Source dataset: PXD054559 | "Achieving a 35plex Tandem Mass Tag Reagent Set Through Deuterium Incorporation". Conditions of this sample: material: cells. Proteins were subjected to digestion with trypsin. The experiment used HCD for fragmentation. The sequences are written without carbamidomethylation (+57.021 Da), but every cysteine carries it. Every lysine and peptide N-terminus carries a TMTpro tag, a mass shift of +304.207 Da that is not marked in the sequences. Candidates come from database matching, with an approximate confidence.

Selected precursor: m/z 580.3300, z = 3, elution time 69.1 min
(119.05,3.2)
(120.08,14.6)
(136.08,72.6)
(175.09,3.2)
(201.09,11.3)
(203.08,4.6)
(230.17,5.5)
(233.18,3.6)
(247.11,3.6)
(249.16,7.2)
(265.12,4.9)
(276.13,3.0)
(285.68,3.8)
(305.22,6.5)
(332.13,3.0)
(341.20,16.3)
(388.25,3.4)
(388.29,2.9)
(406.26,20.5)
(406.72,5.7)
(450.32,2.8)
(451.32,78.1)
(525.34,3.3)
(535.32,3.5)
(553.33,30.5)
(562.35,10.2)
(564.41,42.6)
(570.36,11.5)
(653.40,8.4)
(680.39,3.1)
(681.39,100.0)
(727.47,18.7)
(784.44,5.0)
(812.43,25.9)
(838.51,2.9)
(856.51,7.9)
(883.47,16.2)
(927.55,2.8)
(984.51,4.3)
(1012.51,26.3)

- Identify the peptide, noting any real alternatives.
  1) TFQMAEYLK	0.99

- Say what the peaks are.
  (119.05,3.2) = n/a
(120.08,14.6) = F immonium
(136.08,72.6) = Y immonium
(175.09,3.2) = int(MA-28)
(201.09,11.3) = int(AE)
(203.08,4.6) = int(MA)
(230.17,5.5) = n/a
(233.18,3.6) = n/a
(247.11,3.6) = n/a
(249.16,7.2) = n/a
(265.12,4.9) = n/a
(276.13,3.0) = int(FQ)
(285.68,3.8) = n/a
(305.22,6.5) = intact tag
(332.13,3.0) = int(MAE)
(341.20,16.3) = n/a
(388.25,3.4) = n/a
(388.29,2.9) = n/a
(406.26,20.5) = b1
(406.72,5.7) = n/a
(450.32,2.8) = n/a
(451.32,78.1) = y1
(525.34,3.3) = a2
(535.32,3.5) = b2-18
(553.33,30.5) = b2
(562.35,10.2) = n/a
(564.41,42.6) = y2
(570.36,11.5) = n/a
(653.40,8.4) = a3
(680.39,3.1) = n/a
(681.39,100.0) = b3
(727.47,18.7) = y3
(784.44,5.0) = a4
(812.43,25.9) = b4
(838.51,2.9) = y4-18
(856.51,7.9) = y4
(883.47,16.2) = b5
(927.55,2.8) = y5
(984.51,4.3) = a6
(1012.51,26.3) = b6

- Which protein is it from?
  Replication factor C subunit 2 (RFC2, P35250), residues 305 to 313.

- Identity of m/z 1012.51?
  The ion at m/z 1012.51 is b6, corresponding to the first 6 residues (TFQMAE), charge 1+.

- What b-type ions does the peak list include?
  b1, b2, b3, b4, b5 and b6.

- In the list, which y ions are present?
  y1, y2, y3, y4 and y5.